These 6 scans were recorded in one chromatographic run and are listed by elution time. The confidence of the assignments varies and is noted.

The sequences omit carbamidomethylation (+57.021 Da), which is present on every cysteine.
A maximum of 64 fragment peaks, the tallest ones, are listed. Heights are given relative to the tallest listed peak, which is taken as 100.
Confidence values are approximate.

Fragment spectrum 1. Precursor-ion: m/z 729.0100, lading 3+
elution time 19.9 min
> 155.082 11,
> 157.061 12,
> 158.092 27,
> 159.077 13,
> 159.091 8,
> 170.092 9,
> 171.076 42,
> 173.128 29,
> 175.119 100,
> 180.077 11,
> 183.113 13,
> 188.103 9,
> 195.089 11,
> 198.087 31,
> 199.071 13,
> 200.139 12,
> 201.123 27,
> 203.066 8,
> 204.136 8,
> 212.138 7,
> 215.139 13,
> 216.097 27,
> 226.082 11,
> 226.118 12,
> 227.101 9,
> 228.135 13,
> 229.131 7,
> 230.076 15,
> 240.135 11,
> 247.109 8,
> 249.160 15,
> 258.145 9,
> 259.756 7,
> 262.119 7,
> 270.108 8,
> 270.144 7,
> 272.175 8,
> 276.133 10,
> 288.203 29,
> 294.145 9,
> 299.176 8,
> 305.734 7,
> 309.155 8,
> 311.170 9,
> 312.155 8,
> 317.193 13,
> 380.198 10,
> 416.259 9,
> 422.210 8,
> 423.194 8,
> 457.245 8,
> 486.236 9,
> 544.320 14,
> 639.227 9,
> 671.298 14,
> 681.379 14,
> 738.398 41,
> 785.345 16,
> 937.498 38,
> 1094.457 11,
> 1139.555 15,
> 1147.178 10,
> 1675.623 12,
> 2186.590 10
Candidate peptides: {"QSLSSADNLESDAQGHQVAAR picked at isotope +1": "70%", "QSLSSADN(deam)LESDAQGHQVAAR": "20%"}
Protein: Brefeldin A-inhibited guanine nucleotide-exchange protein 2 (ARFGEF2, Q9Y6D5) | Location: 345-365
Marked peaks (top candidate): y1 (175.119), y3 (317.193), y4 (416.259), y5 (544.320), y6 (681.379), y7 (738.398), y9 (937.498), y11 (1139.555), b2 (216.097), y1-NH3 (158.092), y2-NH3 (229.131), b2-H2O (198.087), b2-NH3 (199.071), b3-H2O (311.170), b3-NH3 (312.155), b7-H2O (671.298), b8-H2O (785.345), a2 (188.103), int SA (159.077), int SL-CO (173.128), int SL-H2O (183.113), int GH (195.089), int NL-CO (200.139), int SL (201.123), int SD (203.066), int NL (228.135), int DN (230.076)

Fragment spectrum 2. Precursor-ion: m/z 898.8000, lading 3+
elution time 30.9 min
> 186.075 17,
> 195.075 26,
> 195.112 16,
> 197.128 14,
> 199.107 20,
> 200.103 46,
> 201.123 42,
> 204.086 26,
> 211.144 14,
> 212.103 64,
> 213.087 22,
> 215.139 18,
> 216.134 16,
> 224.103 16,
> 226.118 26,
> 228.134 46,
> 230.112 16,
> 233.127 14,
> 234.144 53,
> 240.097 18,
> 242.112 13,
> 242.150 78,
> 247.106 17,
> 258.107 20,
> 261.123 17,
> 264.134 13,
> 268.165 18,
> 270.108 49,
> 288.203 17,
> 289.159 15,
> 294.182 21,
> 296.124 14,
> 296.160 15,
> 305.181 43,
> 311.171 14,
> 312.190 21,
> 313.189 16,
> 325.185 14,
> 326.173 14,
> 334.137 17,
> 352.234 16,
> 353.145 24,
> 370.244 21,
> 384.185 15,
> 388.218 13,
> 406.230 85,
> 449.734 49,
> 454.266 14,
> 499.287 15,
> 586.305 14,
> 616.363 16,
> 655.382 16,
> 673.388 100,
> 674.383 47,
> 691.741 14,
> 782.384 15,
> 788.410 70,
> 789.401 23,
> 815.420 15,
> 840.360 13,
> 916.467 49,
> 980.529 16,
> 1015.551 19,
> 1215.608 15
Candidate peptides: {"KLQESTQTVQ(deam)ALQYSTVDGPLTASK": "75%", "KLQESTQTVQALQ(deam)YSTVDGPLTASK": "10%", "KLQESTQTVQALQYSTVDGPLTASK picked at isotope +1": "10%"}
Protein: Serine/threonine-protein kinase MRCK alpha (CDC42BPA, Q5VT25) | Location: 461-485
Marked peaks (top candidate): y2 (234.144), y3 (305.181), y4 (406.230), y6 (616.363), y7 (673.388), y8 (788.410), b3 (370.244), b4 (499.287), b7 (815.420), b8 (916.467), b9 (1015.551), b11 (1215.608), y2-H2O (216.134), y4-H2O (388.218), y7-H2O (655.382), b3-H2O (352.234), b8-H2O++ (449.734), int GPL (268.165), int DGP (270.108), int PLT-H2O (294.182), int PLT (312.190), int ALQ (313.189)

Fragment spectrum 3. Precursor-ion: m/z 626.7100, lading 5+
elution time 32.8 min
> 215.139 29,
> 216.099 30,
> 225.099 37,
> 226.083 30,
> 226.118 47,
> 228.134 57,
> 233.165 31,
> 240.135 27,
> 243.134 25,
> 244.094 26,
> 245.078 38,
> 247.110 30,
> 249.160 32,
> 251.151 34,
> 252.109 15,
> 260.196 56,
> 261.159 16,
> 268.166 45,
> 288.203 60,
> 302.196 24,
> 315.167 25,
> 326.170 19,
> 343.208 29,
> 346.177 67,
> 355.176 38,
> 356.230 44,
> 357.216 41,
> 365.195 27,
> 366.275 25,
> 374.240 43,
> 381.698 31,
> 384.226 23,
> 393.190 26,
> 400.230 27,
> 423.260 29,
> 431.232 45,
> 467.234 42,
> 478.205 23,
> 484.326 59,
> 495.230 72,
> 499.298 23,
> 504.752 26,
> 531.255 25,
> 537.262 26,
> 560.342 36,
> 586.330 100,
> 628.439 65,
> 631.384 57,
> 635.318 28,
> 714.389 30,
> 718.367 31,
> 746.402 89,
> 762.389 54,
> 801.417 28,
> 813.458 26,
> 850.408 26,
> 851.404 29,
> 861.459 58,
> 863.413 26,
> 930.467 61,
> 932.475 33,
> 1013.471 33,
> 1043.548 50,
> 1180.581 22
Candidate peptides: {"DKNHPAVVM(ox)WSVANEPASHLESAGYYLK": "90%"}
PTMs: oxidation on M9 | Elemental formula: C140H209N37O43S | Precursor error: +3.5 ppm | Bonds covered: 13 of 27 | Protein: Beta-glucuronidase (GUSB, P08236) | Location: 437-464
Marked peaks: y2 (260.196), y3 (423.260), y4 (586.330), y6 (714.389), y7 (801.417), y8 (930.467), y9 (1043.548), y10 (1180.581), y13++ (718.367), b4 (495.230), b7 (762.389), b7++ (381.698), b8 (861.459), b8++ (431.232), b9++ (504.752), b2-H2O (226.118), b4-NH3 (478.205), a4 (467.234), int SAG (216.099), int PAV (268.166), int PASH (393.190), int PASHLE (635.318)

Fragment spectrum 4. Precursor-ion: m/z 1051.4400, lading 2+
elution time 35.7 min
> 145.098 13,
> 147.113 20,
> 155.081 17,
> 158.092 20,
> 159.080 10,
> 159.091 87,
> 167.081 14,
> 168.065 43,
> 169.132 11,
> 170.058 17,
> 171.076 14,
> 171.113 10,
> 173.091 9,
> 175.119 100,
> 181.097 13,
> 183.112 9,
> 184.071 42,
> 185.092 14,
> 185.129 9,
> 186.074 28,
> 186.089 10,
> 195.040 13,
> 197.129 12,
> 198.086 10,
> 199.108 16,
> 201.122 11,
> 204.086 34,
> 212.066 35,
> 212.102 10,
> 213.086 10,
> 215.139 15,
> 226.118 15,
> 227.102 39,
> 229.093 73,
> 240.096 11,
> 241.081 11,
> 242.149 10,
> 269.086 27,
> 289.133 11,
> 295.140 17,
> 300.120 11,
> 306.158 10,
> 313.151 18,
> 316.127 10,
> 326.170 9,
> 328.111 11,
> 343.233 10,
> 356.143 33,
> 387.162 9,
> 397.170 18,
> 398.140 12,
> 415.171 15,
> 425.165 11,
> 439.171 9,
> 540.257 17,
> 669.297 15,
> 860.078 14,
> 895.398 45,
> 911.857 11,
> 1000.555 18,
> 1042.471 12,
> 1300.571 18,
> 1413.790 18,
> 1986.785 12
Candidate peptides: {"NNWEEQSGNFPEESFMR picked at isotope +1": "90%"}
PTMs: none | Elemental formula: C90H125N25O32S | Bonds covered: 9 of 16 | Protein: Receptor-type tyrosine-protein phosphatase O (PTPRO, Q16827) | Location: 238-254
Marked peaks: y1 (175.119), y2 (306.158), y4 (540.257), y5 (669.297), y7 (895.398), y8 (1042.471), y11 (1300.571), b2 (229.093), b3 (415.171), y1-NH3 (158.092), y2-NH3 (289.133), b2-NH3 (212.066), b3-NH3 (398.140), int PEE (356.143), int QSGN (387.162), imm(W) (159.091)

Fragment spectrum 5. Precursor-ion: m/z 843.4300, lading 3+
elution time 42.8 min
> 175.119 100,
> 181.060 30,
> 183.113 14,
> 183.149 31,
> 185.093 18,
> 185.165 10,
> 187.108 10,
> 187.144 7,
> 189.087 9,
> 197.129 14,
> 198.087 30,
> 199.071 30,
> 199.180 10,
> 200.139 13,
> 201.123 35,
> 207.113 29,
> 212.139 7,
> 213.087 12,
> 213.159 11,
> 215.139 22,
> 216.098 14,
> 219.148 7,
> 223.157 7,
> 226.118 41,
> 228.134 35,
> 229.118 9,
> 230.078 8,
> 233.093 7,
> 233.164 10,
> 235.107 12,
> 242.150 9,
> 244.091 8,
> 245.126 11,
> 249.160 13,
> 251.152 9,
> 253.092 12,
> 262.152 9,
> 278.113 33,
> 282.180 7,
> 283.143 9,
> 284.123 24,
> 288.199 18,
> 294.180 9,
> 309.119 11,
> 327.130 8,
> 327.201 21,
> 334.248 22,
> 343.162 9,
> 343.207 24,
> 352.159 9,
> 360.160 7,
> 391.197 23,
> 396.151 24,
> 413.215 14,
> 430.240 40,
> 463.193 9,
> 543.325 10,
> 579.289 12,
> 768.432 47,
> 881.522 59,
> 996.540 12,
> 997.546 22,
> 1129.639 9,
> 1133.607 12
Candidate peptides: {"ESQSFYN(deam)LVVQVHDLPQIPASR": "45%", "ESQSFYNLVVQ(deam)VHDLPQIPASR": "35%"}
Marked peaks (top candidate): y1 (175.119), y2 (262.152), y4 (430.240), y5 (543.325), y7 (768.432), y8 (881.522), y9 (996.540), y10 (1133.607), y2-NH3 (245.126), y4-NH3 (413.215), y4-NH3++ (207.113), b2-H2O (199.071), b3-H2O (327.130), a2 (189.087), int IPA (282.180), int VVQ (327.201), int VHD (352.159)

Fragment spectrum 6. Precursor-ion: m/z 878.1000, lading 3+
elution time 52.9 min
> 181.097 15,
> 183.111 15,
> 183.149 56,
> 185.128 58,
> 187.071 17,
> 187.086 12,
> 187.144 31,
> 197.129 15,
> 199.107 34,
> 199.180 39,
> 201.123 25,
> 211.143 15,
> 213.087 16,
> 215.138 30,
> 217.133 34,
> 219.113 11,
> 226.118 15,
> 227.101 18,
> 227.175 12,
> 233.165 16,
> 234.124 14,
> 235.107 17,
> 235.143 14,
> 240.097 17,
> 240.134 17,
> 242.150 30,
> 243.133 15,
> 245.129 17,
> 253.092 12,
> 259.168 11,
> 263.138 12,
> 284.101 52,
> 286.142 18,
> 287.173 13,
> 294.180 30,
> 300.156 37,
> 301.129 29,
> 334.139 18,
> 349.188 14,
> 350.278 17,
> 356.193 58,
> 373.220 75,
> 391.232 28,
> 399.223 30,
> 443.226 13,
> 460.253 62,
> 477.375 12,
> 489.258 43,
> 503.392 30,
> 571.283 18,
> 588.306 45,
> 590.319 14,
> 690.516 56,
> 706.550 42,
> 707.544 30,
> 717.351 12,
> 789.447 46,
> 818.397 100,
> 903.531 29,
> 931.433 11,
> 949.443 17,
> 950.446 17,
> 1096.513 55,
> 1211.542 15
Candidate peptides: {"KYVVGELIWNFADFMTEQSPTR picked at isotope +1": "85%"}
PTMs: none | Elemental formula: C121H179N29O35S | Bonds covered: 10 of 21 | Protein: Beta-glucuronidase (GUSB, P08236) | Location: 579-600
Marked peaks: y3 (373.220), y4 (460.253), y5 (588.306), y6 (717.351), y7 (818.397), y8 (949.443), y9 (1096.513), y10 (1211.542), b3 (391.232), b7 (789.447), y3-NH3 (356.193), y4-NH3 (443.226), y5-NH3 (571.283), y5-NH3++ (286.142), y8-H2O (931.433), int GEL (300.156), int FAD (334.139), int VGEL (399.223), y8 M+1 (950.446)

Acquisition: The biological material was derived from Homo sapiens. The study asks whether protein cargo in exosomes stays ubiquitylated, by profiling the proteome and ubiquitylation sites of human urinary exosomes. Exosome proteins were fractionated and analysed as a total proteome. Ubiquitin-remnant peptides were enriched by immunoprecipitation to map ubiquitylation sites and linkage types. Sample conditions: material: urinary exosomes. Digest: trypsin. Fragmentation | HCD.